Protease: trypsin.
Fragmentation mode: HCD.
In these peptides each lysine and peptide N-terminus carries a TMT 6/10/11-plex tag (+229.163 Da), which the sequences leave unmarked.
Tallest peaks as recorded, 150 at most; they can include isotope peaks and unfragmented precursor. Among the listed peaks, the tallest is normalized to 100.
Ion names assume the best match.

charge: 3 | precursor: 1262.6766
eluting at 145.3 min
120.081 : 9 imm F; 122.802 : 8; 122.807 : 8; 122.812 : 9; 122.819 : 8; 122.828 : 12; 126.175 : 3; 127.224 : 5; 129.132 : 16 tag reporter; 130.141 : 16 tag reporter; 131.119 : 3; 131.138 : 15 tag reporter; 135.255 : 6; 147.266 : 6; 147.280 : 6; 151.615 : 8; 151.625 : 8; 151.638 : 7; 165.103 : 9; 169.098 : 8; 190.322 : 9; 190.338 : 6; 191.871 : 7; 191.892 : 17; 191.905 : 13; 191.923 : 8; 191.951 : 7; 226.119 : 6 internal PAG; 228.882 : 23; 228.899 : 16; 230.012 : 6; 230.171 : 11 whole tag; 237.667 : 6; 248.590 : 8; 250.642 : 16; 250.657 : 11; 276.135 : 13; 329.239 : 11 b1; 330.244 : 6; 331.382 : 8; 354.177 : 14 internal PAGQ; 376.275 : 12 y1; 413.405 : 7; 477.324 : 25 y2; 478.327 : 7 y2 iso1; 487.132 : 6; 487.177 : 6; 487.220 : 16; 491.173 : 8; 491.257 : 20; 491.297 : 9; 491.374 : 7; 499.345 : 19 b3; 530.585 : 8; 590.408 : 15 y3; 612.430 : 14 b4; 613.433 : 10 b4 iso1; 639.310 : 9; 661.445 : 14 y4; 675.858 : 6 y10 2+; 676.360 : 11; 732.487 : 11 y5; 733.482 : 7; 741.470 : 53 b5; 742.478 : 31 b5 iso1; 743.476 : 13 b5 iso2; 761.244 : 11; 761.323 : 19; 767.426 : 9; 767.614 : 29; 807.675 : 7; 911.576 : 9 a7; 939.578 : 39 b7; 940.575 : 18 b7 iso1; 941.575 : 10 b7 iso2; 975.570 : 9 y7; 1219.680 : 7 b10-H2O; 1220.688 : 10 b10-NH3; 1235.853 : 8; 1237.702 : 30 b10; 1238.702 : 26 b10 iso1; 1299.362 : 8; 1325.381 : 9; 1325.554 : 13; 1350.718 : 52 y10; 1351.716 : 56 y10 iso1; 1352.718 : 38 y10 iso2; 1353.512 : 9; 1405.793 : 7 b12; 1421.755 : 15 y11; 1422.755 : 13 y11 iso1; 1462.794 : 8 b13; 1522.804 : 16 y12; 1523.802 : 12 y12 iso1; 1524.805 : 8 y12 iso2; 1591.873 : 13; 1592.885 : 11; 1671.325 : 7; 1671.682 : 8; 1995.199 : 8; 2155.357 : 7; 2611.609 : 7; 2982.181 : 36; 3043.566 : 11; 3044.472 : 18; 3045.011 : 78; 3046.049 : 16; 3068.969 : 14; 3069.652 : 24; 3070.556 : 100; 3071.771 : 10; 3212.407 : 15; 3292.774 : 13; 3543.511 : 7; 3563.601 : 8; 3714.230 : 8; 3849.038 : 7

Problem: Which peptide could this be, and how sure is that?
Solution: VGILEPTPNSPAGQVADFQITAPYDDQAALTK
Confidence: very strong
Runners-up: n/a

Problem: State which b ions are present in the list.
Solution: b1, b3, b4, b5, b7, b10, b12 and b13.